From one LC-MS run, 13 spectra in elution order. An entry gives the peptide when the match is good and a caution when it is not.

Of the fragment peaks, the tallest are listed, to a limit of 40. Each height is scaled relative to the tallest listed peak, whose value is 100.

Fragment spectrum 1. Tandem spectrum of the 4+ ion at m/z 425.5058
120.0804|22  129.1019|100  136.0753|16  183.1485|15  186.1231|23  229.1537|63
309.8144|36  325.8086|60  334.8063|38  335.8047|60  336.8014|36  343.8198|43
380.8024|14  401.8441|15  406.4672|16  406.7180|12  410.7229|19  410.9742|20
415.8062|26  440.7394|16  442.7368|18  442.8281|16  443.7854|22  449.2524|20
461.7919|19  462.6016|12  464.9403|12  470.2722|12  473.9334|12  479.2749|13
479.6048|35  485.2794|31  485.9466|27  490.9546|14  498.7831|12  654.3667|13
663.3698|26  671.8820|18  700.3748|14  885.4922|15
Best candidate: KGKFAIRPDKKSNPI - 0.60
Marked peaks:
120.0804,Imm-F
186.1231,b_2
229.1537,y_2
440.7394,y_8-H2O++
462.6016,y_12+++
490.9546,b_13+++
498.7831,b_9-NH3++

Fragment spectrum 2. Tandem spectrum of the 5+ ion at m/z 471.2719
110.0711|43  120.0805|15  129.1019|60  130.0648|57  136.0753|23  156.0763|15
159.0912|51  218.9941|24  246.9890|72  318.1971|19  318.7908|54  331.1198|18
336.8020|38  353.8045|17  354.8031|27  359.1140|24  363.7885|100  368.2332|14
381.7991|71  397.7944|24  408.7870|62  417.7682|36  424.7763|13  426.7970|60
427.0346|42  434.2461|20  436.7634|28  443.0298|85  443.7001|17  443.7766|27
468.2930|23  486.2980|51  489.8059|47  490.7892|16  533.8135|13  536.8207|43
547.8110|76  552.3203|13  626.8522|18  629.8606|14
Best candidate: SKRNPRQINWTVLYRRKH - 0.90
Marked peaks:
110.0711,Imm-H
136.0753,Imm-Y
156.0763,y_1
159.0912,Imm-W
434.2461,b_7++
436.7634,y_6++
486.2980,y_7++
490.7892,b_8++
536.8207,y_8++
547.8110,b_9++
629.8606,y_9++

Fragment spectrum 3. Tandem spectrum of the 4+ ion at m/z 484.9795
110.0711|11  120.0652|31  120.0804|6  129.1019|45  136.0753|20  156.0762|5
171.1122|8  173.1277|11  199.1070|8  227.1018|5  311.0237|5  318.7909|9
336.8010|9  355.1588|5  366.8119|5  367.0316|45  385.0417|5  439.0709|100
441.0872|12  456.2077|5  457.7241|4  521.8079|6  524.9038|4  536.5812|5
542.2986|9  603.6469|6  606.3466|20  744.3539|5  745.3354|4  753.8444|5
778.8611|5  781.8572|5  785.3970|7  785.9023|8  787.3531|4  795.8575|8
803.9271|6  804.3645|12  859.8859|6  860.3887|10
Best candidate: TPEQWKSHRSYSCQVT - 0.90
Marked peaks:
110.0711,Imm-H
120.0652,y_1
136.0753,Imm-Y
171.1122,a_2
199.1070,b_2
355.1588,internal-PEQ
456.2077,b_4
744.3539,b_12++
795.8575,b_13++
859.8859,b_14++
860.3887,b_14++ M+1

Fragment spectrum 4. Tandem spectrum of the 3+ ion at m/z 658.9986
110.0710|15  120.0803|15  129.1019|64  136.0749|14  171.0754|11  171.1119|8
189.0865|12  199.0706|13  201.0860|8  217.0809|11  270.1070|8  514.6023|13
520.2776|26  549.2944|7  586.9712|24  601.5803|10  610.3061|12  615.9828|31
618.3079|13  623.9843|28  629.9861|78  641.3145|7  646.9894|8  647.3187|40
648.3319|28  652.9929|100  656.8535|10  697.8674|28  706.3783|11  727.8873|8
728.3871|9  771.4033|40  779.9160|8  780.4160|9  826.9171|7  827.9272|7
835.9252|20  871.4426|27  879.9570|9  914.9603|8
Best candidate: ESAEFVCKRGYRLSSRS - 0.90
Marked peaks:
120.0803,Imm-F
136.0749,Imm-Y
189.0865,a_2
199.0706,b_2-H2O
201.0860,internal-AE
217.0809,b_2
270.1070,b_3-H2O
549.2944,y_5
586.9712,y_15+++
615.9828,y_16+++
648.3319,y_11-NH3++
652.9929,parent-H2O+++
656.8535,y_11++
697.8674,y_12-NH3++
706.3783,y_12++
771.4033,y_13-NH3++
779.9160,y_13++
780.4160,y_13++ M+1
835.9252,y_14-NH3++
871.4426,y_15-NH3++
879.9570,y_15++
914.9603,y_16-NH3++

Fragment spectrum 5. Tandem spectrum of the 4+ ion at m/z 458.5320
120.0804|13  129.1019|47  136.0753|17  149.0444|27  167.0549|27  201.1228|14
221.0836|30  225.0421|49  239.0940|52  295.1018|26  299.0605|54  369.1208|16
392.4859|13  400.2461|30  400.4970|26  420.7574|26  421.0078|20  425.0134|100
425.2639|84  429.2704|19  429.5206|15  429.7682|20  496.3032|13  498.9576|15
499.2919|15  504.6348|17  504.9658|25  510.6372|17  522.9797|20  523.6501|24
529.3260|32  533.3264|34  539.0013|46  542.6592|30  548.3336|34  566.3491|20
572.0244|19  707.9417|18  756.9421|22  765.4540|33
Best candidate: KVRVWRYLKGKDLVA - 0.60
Marked peaks:
136.0753,Imm-Y
510.6372,b_12+++
548.3336,b_13+++
707.9417,b_11++
756.9421,b_12-NH3++
765.4540,b_12++

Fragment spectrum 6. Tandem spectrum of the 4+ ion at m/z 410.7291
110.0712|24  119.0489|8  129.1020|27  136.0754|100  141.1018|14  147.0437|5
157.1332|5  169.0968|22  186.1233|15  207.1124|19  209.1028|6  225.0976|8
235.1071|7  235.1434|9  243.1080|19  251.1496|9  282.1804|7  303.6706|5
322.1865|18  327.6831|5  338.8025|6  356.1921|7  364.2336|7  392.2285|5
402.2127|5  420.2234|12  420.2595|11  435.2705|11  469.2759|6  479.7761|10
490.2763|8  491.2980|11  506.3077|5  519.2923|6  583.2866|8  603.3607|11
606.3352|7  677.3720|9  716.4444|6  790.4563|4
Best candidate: YAGKYVPAIAHLIHS - 0.99
Marked peaks:
110.0712,Imm-H
136.0754,Imm-Y
141.1018,internal-PA-CO
169.0968,internal-PA
186.1233,internal-GK
207.1124,a_2
209.1028,internal-AH
225.0976,y_2-H2O
235.1071,b_2
235.1434,y_4++
243.1080,y_2
251.1496,internal-HL
282.1804,internal-PAI
303.6706,y_5++
322.1865,internal-IAH
356.1921,y_3
364.2336,internal-HLI
392.2285,a_4
402.2127,b_4-H2O
420.2234,b_4
435.2705,internal-IAHL
469.2759,y_4
479.7761,y_9++
490.2763,internal-PAIAH
583.2866,b_5
603.3607,internal-PAIAHL
606.3352,y_5
677.3720,y_6
790.4563,y_7

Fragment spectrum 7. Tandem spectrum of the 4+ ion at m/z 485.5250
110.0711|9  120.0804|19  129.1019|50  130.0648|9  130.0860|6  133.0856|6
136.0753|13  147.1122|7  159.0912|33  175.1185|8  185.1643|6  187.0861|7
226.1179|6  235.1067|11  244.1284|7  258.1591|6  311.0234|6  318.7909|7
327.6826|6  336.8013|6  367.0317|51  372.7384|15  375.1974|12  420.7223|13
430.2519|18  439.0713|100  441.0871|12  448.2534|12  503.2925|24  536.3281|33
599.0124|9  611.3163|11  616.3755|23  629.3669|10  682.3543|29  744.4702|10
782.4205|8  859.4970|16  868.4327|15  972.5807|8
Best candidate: VKVYIQQLVEGLHYLH - 0.60
Marked peaks:
110.0711,Imm-H
136.0753,Imm-Y
430.2519,b_7++
503.2925,b_13+++
536.3281,b_9++
629.3669,b_11++
682.3543,y_5
859.4970,b_7
868.4327,y_7
972.5807,b_8

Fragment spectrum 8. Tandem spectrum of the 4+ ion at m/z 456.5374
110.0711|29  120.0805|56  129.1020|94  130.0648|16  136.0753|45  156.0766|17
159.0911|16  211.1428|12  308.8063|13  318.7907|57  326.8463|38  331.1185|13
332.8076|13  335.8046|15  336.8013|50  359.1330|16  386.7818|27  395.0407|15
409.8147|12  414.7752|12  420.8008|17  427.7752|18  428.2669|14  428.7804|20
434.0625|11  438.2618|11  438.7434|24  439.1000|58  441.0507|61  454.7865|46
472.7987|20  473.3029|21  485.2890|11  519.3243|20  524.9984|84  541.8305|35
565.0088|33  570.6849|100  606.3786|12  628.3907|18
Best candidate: LPRVFKLFRALGLRH - 0.90
Marked peaks:
110.0711,Imm-H
120.0805,Imm-F
156.0766,y_1
211.1428,b_2
428.2669,y_14++++
485.2890,y_8++
541.8305,y_9++
570.6849,y_14+++
606.3786,b_10-NH3++
628.3907,internal-PRVFK

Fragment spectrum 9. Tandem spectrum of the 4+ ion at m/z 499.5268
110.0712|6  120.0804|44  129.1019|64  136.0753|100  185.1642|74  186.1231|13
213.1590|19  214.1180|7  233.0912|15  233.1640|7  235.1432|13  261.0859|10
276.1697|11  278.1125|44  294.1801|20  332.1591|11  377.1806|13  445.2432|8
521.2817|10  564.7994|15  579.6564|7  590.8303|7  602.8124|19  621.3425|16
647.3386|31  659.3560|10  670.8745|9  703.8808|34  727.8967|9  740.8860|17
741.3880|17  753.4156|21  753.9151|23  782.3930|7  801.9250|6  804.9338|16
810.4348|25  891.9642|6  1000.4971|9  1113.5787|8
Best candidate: LVYNVLYYRNGKAFKF - 0.90
Marked peaks:
120.0804,Imm-F
136.0753,Imm-Y
185.1642,a_2
186.1231,internal-GK
213.1590,b_2
214.1180,internal-NV
276.1697,y_2-H2O
278.1125,internal-YN
294.1801,y_2
377.1806,internal-VYN
647.3386,y_10++
703.8808,y_11++
753.4156,y_12++
753.9151,y_12++ M+1
801.9250,y_13-NH3++
810.4348,y_13++
891.9642,y_14++
1113.5787,y_9-NH3

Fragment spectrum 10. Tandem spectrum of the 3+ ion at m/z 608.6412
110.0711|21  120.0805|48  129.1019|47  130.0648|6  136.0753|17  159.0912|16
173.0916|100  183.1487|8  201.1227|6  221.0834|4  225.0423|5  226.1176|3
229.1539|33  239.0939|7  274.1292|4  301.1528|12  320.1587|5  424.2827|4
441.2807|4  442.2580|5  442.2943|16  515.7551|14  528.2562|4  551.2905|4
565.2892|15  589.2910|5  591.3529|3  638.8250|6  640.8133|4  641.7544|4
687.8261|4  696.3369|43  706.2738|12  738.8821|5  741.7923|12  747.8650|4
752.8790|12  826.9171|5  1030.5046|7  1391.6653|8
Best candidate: KHRGVYSSDVFDIFPG - 0.90
Marked peaks:
110.0711,Imm-H
120.0805,Imm-F
136.0753,Imm-Y
173.0916,y_2
320.1587,y_3
515.7551,b_9++
565.2892,b_10++
638.8250,b_11++
687.8261,b_12-NH3++
696.3369,b_12++
752.8790,b_13++
1030.5046,b_9
1391.6653,b_12

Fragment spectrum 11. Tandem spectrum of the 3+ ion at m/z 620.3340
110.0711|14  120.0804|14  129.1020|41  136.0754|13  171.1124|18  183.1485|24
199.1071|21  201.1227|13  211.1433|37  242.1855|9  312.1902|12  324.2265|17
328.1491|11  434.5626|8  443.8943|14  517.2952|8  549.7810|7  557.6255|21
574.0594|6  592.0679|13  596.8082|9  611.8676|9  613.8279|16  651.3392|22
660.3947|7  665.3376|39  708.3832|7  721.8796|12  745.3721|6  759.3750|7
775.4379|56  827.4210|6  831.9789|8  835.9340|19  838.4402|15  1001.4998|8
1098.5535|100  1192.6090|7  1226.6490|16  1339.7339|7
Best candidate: VRSKIAEYMNHLIDIG - 0.90
Marked peaks:
110.0711,Imm-H
120.0804,b_2-NH3++
136.0754,Imm-Y
171.1124,y_2-H2O
596.8082,b_10++
665.3376,b_11++
721.8796,b_12++
827.4210,b_14-NH3++
835.9340,b_14++
1192.6090,b_10
Another precursor seems to contribute: TPLPLIKPYSGPRLPPD [z=3] - b_2 199.1071, b_3 312.1902, y_3 328.1491, y_8 838.4402, y_9 1001.4998, y_10 1098.5535, y_11 1226.6490, y_12 1339.7339

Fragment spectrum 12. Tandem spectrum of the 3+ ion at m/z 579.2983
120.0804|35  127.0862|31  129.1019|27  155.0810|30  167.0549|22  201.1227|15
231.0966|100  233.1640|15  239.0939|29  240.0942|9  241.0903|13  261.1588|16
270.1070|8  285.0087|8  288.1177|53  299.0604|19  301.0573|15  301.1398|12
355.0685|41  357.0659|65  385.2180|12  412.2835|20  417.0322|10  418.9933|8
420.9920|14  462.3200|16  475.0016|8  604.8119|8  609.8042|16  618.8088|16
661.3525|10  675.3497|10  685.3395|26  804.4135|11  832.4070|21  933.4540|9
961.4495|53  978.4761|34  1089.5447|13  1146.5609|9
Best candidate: DIRWNFEKFLVGPD - 0.99
Marked peaks:
120.0804,Imm-F
127.0862,internal-GP-CO
155.0810,internal-GP
201.1227,a_2
231.0966,y_2
233.1640,internal-FL-CO
261.1588,internal-FL
270.1070,y_3-H2O
288.1177,y_3
385.2180,b_3
609.8042,b_9-H2O++
618.8088,b_9++
675.3497,b_10++
685.3395,b_5
804.4135,a_6
832.4070,b_6
933.4540,a_7
961.4495,b_7
1089.5447,b_8

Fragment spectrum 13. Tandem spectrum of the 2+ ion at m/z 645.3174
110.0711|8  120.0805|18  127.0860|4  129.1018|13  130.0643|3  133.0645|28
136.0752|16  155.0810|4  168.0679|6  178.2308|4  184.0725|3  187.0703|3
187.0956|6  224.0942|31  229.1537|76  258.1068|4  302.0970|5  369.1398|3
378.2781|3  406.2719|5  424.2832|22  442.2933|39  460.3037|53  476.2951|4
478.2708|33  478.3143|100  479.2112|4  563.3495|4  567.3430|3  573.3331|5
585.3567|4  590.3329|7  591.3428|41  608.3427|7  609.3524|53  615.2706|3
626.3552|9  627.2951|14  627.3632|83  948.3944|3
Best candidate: ADDLEGEAFLPL - 0.90
Marked peaks:
120.0805,Imm-F
187.0703,b_2
229.1537,y_2
302.0970,b_3
948.3944,b_9

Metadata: Sample from Homo sapiens. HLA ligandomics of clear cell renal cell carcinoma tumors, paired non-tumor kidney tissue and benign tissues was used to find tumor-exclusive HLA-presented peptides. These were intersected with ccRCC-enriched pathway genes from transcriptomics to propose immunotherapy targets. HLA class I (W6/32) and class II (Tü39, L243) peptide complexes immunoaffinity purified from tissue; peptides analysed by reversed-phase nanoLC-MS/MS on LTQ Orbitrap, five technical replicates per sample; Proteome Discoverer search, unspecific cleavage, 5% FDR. The sample: material: tumor tissue; clinical group: clear cell renal cell carcinoma; extract: HLA class II peptides (Tü39 and L243 immunoprecipitation). The samples were not digested with a protease. Instrument = LTQ Orbitrap; fragmentation = HCD.